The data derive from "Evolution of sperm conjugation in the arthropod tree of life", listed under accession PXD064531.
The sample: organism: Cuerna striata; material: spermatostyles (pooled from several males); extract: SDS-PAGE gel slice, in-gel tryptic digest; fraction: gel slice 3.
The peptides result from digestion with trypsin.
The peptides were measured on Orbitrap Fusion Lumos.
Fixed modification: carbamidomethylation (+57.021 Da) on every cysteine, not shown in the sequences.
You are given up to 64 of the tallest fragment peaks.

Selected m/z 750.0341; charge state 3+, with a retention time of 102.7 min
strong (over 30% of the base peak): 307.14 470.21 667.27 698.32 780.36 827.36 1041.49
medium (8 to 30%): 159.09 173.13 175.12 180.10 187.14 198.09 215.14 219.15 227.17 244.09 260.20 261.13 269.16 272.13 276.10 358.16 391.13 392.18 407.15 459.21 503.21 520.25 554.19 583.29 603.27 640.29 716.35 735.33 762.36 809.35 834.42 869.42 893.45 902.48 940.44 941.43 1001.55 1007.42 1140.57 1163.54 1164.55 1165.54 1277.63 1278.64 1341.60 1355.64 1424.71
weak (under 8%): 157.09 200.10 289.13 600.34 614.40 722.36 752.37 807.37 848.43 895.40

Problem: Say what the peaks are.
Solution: y2 307.14 | y3 470.21 | y4 583.29 | y5 698.32 | y6 827.36 | y7 940.44 | y8 1041.49 | y9 1140.57 | y12 1355.64 | b2 261.13 | b5 667.27 | b6 780.36 | b7 893.45 | y2-H2O 289.13 | y6-H2O 809.35 | a6 752.37 | int(TL-CO) 187.14 | int(TL) 215.14 | int(LI) 227.17 | int(QD) 244.09 | int(M[Oxidation]Q) 276.10 | int(LED) 358.16 | int(M[Oxidation]QD) 391.13 | int(QDY) 407.15 | int(TLED) 459.21 | int(M[Oxidation]QDY) 554.19

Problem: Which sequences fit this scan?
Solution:
- IM[Oxidation]QDYLIGGTVTLEDLYCK	99%

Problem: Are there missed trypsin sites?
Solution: Zero.

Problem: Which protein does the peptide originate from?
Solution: Cystatin domain-containing protein (g.24087, A0A1B6F5A4, Cuerna arida), residues 45 to 63; it is shared, with other genes numbering 2.

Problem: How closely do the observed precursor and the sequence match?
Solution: Error +0.1 ppm vs. calculated m/z 750.0340.